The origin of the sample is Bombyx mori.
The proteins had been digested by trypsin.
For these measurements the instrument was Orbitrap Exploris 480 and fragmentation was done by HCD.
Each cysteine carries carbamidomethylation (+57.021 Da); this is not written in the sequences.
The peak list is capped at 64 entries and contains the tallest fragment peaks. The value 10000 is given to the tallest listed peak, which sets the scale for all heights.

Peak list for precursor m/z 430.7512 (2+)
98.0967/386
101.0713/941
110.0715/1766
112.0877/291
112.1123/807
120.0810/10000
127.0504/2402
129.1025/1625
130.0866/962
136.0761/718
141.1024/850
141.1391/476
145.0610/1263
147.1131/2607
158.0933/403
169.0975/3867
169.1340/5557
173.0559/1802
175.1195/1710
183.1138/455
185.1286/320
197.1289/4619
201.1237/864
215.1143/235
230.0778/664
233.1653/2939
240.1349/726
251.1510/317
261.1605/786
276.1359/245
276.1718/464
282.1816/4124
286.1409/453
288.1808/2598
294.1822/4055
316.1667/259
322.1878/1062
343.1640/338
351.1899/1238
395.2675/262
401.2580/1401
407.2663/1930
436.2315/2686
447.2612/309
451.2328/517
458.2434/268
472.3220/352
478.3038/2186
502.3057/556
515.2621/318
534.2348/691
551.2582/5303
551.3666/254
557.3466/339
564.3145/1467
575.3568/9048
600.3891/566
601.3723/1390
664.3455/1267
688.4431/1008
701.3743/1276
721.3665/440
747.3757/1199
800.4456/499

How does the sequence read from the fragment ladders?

Neutral mass 859.488 Da (precursor m/z 430.7512, 2+).

Here is the y series, read from the C-terminus and starting from water plus a proton (19.018):
y1 147.1131: +128.0953 = K
y2 294.1822: +147.0691 = F
y3 407.2663: +113.0841 = L/I
y4 478.3038: +71.0375 = A
y5 575.3568: +97.0530 = P
y6 688.4431: +113.0863 = L/I
Delta (MH+ - last y): 172.05 = a gap consistent with D + G

b series read N-terminus first; origin at a proton (1.007):
b2 173.0559: +172.0486 = a gap consistent with D + G
b3 286.1409: +113.0850 = L/I

The steps fix <172.0486>LPALFK, where a mass stands for residues that they leave open. I and L are not distinguished.

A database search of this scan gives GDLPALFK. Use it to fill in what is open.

GD weighs 172.048, for the gap of 172.0486.
The peptide's calculated mass is 859.480 Da.

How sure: 0.90
Labelled peaks: F immonium at 120.0810, y1-H2O at 129.1025, y1-NH3 at 130.0866, a2 at 145.0610, y1 at 147.1131, b2 at 173.0559, y2-H2O at 276.1718, int(LPA) at 282.1816, b3 at 286.1409, y5++ at 288.1808, y2 at 294.1822, int(LPAL) at 395.2675, y3 at 407.2663, y4 at 478.3038, y5 at 575.3568, y6 at 688.4431
Likely also present: FLNDVHLEFR (3+), giving y1 at 175.1195, b2 at 261.1605, y2 at 322.1878, y3 at 451.2328, y4 at 564.3145, y5 at 701.3743, y6 at 800.4456